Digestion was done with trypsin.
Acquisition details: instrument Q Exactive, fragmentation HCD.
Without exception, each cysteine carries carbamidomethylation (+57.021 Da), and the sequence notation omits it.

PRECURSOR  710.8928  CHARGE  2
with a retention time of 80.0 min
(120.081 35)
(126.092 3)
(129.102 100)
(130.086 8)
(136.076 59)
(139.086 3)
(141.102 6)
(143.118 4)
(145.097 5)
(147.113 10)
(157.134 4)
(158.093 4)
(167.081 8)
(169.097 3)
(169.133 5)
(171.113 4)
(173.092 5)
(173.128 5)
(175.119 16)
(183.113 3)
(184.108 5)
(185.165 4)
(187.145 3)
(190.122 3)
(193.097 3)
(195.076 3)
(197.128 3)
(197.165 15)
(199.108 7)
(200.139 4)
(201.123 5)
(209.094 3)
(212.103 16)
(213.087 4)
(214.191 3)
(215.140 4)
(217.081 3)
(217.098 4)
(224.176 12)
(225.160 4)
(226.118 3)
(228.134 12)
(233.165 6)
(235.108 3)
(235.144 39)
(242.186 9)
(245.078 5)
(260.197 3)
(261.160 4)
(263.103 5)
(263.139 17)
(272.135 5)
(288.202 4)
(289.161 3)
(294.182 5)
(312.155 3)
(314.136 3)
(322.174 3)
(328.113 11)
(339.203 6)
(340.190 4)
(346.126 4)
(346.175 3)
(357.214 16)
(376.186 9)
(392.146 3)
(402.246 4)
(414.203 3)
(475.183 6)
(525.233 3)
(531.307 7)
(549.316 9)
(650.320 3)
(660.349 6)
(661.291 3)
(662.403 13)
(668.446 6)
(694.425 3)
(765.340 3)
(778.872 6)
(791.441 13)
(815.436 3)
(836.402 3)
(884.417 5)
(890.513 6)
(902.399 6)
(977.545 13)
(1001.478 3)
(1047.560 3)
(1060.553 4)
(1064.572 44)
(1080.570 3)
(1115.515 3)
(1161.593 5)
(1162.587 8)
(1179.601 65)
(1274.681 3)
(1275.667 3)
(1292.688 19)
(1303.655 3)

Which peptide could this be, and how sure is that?
KLN(deam)SSVELFLNR
Posterior probability: 99%
Not ruled out: none

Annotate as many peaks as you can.
  120.081 imm. F
  158.093 y1-NH3
  175.119 y1
  214.191 a2
  224.176 b2-H2O
  225.160 b2-NH3
  242.186 b2
  272.135 y2-NH3
  289.161 y2
  339.203 b3-H2O
  340.190 b3-NH3
  357.214 b3
  402.246 y3
  531.307 y4-H2O
  549.316 y4
  662.403 y5
  791.441 y6
  890.513 y7
  977.545 y8
  1047.560 y9-NH3
  1064.572 y9
  1161.593 y10-H2O
  1162.587 y10-NH3
  1179.601 y10
  1274.681 y11-H2O
  1275.667 y11-NH3
  1292.688 y11